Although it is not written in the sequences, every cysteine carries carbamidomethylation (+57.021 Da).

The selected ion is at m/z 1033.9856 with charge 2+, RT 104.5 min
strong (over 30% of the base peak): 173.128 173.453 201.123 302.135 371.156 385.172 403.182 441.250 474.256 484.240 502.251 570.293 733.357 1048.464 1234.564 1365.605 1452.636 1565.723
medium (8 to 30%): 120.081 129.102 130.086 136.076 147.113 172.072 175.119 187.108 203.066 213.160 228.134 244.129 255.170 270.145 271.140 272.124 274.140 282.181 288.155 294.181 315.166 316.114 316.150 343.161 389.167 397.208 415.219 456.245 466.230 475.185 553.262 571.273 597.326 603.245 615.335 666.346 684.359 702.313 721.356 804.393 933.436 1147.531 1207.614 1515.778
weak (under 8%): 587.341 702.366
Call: SISDVLSMSVDEAYEFFK
Conf.: 0.99
Lower-ranked matches: none
Formula: C93H139N19O32S | Monoisotopic mass: 2065.9554 Da | Precursor mass error: +0.6 ppm | Explained intensity: 78% | Cleavages seen: 16 of 17 | Taxon: Sulfurospirillum multivorans | Residues whose order the peaks leave open: S1-I2
Identified fragments:
mz,ion
120.08,immonium F
129.10,y1-H2O
130.09,y1-NH3
136.08,immonium Y
147.11,y1
173.13,a2
187.11,SV internal
201.12,b2
203.07,SD internal
213.16,VL internal
270.15,b3-H2O
288.16,b3
294.18,y2
302.14,SDV internal
316.11,DEA internal
316.15,ISD internal
385.17,b4-H2O
403.18,b4
415.22,ISDV internal
441.25,y3
474.26,a5
484.24,b5-H2O
502.25,b5
553.26,y4-NH3
570.29,y4
587.34,a6
597.33,b6-H2O
615.34,b6
684.36,b7-H2O
702.37,b7
733.36,y5
804.39,y6
933.44,y7
1048.46,y8
1147.53,y9
1234.56,y10
1365.61,y11
1452.64,y12
1565.72,y13

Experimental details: The study covers Sulfurospirillum multivorans and Sulfurospirillum cavolei NBRC 109482. The sample: material: cells; extract: crude extract, short SDS gel cleanup. Proteolytic enzyme: trypsin. Acquired on Orbitrap Fusion with HCD.